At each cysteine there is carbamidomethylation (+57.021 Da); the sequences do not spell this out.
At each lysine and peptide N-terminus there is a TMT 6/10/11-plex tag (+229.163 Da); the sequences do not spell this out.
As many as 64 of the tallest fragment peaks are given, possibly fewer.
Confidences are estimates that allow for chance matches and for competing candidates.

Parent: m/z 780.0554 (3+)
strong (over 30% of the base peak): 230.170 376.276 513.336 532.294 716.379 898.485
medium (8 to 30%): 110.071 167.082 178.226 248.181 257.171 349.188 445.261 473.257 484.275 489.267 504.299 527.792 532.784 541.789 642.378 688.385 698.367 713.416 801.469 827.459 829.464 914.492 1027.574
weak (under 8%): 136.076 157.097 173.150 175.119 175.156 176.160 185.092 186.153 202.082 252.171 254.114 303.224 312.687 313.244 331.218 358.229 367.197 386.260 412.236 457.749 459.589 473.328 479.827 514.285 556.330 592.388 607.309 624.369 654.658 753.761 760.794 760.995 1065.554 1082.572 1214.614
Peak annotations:
y1	376.276
y2	513.336
y2^2+	257.171
y3	642.378
y4	713.416
y5	827.459
y6	914.492
y6^2+	457.749
y7	1027.574
b1	331.218
b2	445.261
b3	532.294
b5	716.379
b6	829.464
y3-18	624.369
y3-18^2+	312.687
b5-18	698.367
b7-98	898.485
b9-98	1082.572
a1	303.224
a3	504.299
a5	688.385
a6	801.469
internal SP-28	157.097
internal SP-18	167.082
internal SP	185.092
internal NS	202.082
immonium H	110.071
cleaved tag	230.170
Top hit: TNSPSIS(ph)PSMLSNAEHK (prob. 0.80); TNSPSISPS(ph)MLSNAEHK (prob. 0.20)

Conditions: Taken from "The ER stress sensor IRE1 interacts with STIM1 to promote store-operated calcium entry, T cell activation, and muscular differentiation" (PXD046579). Source organism: Mus musculus. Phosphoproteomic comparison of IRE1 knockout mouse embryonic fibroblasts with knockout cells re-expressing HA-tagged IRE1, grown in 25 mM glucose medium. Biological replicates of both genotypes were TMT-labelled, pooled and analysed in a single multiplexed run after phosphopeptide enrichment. Sample conditions: strain: mouse embryonic fibroblasts; material: cells; medium: 25 mM glucose medium; extract: Fe-NTA phosphopeptide enrichment; mixed genotypes: IRE1 knockout and IRE1 knockout with IRE1-HA re-expression. The protease here was trypsin. MS2 spectra: HCD, acquired on Orbitrap Fusion Lumos.